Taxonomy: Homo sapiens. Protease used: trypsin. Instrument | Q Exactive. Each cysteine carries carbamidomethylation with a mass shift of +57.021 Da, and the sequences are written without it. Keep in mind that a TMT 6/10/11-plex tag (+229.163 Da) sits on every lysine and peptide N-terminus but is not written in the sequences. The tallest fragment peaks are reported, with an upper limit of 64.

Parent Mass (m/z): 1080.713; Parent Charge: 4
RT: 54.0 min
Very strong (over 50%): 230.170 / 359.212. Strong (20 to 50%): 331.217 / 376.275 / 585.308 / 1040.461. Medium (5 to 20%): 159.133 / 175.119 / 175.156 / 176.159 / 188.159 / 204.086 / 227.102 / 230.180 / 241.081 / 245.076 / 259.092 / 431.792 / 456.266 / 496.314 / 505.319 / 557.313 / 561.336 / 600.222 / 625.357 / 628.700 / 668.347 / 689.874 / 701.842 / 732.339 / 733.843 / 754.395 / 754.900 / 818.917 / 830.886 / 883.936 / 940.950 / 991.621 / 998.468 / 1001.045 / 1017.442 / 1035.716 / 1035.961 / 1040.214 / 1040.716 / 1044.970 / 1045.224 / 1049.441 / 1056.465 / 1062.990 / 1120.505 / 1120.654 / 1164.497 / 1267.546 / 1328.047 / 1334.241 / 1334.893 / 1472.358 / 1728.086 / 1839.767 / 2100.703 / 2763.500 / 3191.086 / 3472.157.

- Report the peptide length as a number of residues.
  The peptide has 29 residues.

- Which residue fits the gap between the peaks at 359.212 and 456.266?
  Measured gap 97.054 versus residue mass 97.053: a match to proline (P).

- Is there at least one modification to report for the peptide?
  Yes, it is modified: oxidation on M4 and phosphorylation on S11.

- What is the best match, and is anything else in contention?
    EPEM(+15.99)PGPREES(+79.97)EEEEDEDDEEEEEEEKEK (confidence 99%)

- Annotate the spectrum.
  y1 376.275, y2 505.319, y3 2+ 431.792, y4 991.621, y4 2+ 496.314, y5 1120.654, y6 2+ 625.357, y7 2+ 689.874, y8 2+ 754.395, y9 2+ 818.917, y11 2+ 940.950, y12 2+ 998.468, y13 2+ 1062.990, y14 2+ 1120.505, b1 359.212, b2 456.266, b3 585.308, b4 732.339, b4-CH4SO 668.347, b11-H3PO4 2+ 733.843, b16-H3PO4 2+ 1049.441, a3 557.313, int(PE) 227.102, int(EE-H2O) 241.081, int(ED) 245.076, int(EE) 259.092, whole tag 230.170, y8 2+ M+1 754.900

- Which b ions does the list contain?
  b1, b2, b3 and b4.

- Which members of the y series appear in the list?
  y1, y2, y3, y4, y5, y6, y7, y8, y9, y11, y12, y13 and y14.

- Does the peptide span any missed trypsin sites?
  Cleavage did not occur after R8 and K27; the total is 2.

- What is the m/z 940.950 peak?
  The annotation at m/z 940.950 is y11 2+, which stands for the last 11 residues (DEEEEEEEKEK), charge 2+.